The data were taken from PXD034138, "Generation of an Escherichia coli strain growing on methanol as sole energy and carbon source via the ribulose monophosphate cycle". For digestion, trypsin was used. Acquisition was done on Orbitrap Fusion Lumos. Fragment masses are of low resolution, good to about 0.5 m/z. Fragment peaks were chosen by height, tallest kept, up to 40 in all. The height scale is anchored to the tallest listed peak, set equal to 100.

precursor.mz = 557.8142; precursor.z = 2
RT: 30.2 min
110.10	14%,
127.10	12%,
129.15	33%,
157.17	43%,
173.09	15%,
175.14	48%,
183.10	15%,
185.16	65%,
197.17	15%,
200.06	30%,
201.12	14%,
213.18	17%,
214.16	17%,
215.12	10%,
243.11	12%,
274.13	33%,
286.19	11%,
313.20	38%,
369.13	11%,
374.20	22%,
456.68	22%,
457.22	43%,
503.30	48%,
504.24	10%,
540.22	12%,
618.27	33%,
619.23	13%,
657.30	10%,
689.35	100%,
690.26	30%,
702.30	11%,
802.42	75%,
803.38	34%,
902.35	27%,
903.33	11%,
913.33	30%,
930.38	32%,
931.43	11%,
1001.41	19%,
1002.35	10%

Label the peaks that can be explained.
* 157.17 = a2
* 175.14 = y1
* 185.16 = b2
* 286.19 = y2-NH3
* 313.20 = b3
* 374.20 = y3
* 503.30 = y4
* 504.24 = y4 M+1
* 618.27 = y5
* 619.23 = y5 M+1
* 689.35 = y6
* 690.26 = y6 M+1
* 802.42 = y7
* 803.38 = y7 M+1
* 930.38 = y8
* 931.43 = y8 M+1
* 1001.41 = y9
* 1002.35 = y9 M+1

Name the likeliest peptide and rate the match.
LAQLADEAKR, 0.99